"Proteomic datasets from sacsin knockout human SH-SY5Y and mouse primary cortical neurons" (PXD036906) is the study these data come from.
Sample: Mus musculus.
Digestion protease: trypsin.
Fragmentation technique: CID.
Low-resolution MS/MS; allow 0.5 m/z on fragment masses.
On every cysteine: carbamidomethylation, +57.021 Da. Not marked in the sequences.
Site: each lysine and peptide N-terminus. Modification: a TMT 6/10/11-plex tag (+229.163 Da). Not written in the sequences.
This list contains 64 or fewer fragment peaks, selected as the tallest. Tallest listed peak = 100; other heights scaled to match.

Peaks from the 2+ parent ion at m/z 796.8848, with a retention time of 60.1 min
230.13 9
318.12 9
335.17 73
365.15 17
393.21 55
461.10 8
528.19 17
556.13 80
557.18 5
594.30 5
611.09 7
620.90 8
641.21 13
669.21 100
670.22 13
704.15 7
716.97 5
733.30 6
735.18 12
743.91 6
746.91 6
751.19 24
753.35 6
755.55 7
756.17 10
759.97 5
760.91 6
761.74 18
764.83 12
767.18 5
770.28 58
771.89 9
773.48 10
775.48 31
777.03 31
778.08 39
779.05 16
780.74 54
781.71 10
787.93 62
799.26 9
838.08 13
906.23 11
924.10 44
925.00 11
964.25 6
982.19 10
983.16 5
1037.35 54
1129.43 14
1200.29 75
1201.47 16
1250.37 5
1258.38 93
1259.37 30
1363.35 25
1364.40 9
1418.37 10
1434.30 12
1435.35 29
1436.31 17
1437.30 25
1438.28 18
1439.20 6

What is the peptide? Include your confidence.
  YYIEPSFECR | high, 99%

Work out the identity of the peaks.
335.17 → y(2)
365.15 → a(1)
393.21 → b(1)
528.19 → a(2)
556.13 → b(2)
557.18 → b(2) M+1
611.09 → y(4)
641.21 → a(3)
669.21 → b(3)
670.22 → b(3) M+1
770.28 → a(4)
787.93 → p-H2O++
906.23 → y(7)-H2O
924.10 → y(7)
925.00 → y(7) M+1
964.25 → b(6)-H2O
982.19 → b(6)
983.16 → b(6) M+1
1037.35 → y(8)
1129.43 → b(7)
1200.29 → y(9)
1201.47 → y(9) M+1
1258.38 → b(8)
1259.37 → b(8) M+1
1418.37 → b(9)